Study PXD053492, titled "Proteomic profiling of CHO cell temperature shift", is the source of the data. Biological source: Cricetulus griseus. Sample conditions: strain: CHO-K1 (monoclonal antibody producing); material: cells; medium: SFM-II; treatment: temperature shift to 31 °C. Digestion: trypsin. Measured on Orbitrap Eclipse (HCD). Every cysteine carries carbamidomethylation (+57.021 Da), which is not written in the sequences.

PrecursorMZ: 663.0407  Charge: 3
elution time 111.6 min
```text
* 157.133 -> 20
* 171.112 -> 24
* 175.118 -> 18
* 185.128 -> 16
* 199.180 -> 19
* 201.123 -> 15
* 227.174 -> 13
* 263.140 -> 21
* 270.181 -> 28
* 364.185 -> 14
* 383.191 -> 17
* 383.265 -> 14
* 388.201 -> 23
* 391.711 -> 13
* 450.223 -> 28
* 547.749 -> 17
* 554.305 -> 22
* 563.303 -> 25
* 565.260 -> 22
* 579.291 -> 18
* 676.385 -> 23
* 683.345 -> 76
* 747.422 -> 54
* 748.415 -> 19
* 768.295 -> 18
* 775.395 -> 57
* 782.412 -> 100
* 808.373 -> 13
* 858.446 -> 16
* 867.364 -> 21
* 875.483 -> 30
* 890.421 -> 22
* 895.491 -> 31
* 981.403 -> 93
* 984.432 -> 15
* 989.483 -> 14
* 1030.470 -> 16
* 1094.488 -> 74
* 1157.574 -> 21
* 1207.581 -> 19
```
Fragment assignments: y7 747.42, y8 875.48, y4 450.22, b3 270.18, y5 563.30, b2 171.11, y6 676.39, y8-NH3 858.45, b4 383.27
Assignment: VAVLISGTGSNLQALIDSTK (fairly high, 90%)
PTMs: none
Molecular formula: C86H151N23O30
Precursor mass error: +0.3 ppm
Cleavages seen: 8 of 19
Observed mass: 1986.100 Da
Order not shown by the fragments: V1-A2, I5-L12, D17-K20